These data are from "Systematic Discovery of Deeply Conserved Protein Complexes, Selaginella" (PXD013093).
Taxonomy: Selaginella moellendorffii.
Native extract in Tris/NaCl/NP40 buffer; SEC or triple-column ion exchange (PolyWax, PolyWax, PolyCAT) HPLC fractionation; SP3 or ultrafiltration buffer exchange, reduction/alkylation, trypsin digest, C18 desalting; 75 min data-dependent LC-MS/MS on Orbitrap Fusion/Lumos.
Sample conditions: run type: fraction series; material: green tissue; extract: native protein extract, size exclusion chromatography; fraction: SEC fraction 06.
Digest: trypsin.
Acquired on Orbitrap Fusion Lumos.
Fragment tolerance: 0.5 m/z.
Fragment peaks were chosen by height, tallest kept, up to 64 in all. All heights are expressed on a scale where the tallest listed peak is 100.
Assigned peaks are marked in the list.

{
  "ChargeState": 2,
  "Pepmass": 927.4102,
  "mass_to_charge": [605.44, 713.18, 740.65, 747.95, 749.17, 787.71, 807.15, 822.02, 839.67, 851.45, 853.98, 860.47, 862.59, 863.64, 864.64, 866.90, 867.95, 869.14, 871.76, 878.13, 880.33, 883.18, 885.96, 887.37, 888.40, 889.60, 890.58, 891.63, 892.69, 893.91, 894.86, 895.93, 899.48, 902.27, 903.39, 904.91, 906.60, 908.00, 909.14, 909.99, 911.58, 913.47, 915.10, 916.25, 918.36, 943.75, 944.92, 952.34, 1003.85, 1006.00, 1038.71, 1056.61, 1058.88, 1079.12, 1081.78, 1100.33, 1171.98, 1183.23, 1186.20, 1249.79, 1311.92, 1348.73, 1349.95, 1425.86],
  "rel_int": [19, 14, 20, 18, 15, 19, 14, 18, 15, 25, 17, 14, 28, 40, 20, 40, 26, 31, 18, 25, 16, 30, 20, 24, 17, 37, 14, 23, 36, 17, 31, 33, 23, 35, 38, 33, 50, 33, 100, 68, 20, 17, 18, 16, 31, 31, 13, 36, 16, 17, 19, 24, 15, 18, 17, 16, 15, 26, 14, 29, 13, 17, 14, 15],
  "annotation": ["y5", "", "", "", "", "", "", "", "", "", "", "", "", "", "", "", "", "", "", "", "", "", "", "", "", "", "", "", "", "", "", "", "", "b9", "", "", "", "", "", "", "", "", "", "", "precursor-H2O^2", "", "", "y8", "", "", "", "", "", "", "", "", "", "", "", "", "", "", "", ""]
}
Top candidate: DLEAGGETEM[Oxidation]TVVDSER
ID confidence: 90%
Mods: oxidation on M10
Calculated monoisotopic mass: 1852.7997 Da
Precursor mass error: +3.3 ppm
Explained intensity: 8%
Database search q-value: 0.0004
Measured neutral mass: 1852.806 Da